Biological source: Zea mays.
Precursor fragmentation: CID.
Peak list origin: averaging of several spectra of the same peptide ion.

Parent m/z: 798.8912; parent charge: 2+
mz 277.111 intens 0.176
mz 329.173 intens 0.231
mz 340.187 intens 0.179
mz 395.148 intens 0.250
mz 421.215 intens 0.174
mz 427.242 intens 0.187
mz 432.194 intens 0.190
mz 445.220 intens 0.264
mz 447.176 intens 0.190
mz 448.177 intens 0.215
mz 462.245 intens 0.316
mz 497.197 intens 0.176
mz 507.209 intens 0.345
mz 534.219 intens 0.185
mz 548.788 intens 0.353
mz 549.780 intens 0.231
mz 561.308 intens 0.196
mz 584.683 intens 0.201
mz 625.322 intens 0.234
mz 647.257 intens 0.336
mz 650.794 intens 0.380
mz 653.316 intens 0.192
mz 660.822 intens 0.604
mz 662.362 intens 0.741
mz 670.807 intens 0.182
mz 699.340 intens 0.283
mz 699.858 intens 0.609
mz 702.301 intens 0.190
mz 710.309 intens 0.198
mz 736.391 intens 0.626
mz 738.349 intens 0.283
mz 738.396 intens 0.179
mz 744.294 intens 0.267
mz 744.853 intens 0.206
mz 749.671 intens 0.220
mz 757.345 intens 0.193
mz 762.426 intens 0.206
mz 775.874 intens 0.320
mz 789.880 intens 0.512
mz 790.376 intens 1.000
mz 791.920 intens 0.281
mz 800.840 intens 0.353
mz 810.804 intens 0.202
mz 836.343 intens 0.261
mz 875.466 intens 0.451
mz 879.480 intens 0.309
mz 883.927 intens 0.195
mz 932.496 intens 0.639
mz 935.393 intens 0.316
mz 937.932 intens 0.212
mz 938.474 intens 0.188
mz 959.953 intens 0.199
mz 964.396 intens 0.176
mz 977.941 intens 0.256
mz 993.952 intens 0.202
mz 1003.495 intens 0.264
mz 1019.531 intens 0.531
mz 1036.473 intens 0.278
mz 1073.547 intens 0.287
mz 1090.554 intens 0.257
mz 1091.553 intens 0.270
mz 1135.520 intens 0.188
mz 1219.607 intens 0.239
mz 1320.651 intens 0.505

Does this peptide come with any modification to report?
No, none.

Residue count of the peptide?
Peptide length = 15 residues.

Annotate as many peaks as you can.
m/z 277.111: b2
m/z 445.220: y4-NH3
m/z 462.245: y4
m/z 507.209: b4
m/z 561.308: y5
m/z 647.257: b6-H2O
m/z 660.822: y13^2
m/z 662.362: y6
m/z 789.880: precursor-H2O^2
m/z 790.376: precursor-NH3^2
m/z 836.343: b8
m/z 875.466: y8
m/z 932.496: y9
m/z 935.393: b9
m/z 1019.531: y10
m/z 1036.473: b10
m/z 1073.547: y11-NH3
m/z 1090.554: y11
m/z 1091.553: y11 iso1
m/z 1135.520: b11
m/z 1219.607: y12
m/z 1320.651: y13

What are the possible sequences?
FETEASGNVTVDTVK (prob. 99%)

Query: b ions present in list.
b2, b4, b8, b9, b10 and b11.

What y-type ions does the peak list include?
y4, y5, y6, y8, y9, y10, y11, y12 and y13.